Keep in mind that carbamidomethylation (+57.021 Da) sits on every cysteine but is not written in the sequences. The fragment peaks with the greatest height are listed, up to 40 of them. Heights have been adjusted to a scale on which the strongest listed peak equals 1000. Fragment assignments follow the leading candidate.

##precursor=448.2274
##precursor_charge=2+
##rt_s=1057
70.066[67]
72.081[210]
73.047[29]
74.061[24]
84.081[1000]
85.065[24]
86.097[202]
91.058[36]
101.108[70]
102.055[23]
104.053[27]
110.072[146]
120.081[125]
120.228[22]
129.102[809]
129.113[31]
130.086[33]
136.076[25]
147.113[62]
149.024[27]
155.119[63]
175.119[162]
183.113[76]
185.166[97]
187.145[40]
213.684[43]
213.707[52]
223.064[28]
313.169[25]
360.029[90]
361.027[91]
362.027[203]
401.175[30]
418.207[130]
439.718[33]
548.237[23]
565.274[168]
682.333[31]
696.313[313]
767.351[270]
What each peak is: [(84.081, "immonium K-NH3"), (101.108, "a(1)+"), (102.055, "immonium E"), (104.053, "immonium M"), (120.081, "immonium F"), (129.113, "immonium R"), (175.119, "y(1)+"), (183.113, "b(2)-NH3+"), (313.169, "b(3)-H2O+"), (401.175, "y(4)-NH3+"), (418.207, "y(4)+"), (439.718, "precursor-NH3++"), (565.274, "y(5)+"), (696.313, "y(6)+"), (767.351, "y(7)+")]
Plausible peptides:
1. KAMFGGER	confident, 99%
Mods: none
Elemental formula: C38H62N12O11S
Mass error: +2.3 ppm
Explained intensity: 50%
Backbone bonds with an ion: 5 of 7
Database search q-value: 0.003
Taxon: Dreissena polymorpha
Neutral mass: 894.440 Da
Order not shown by the fragments: G5-E7

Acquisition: The sample was sourced from Dreissena polymorpha. Digested with trypsin. Instrument for these spectra: Q Exactive HF.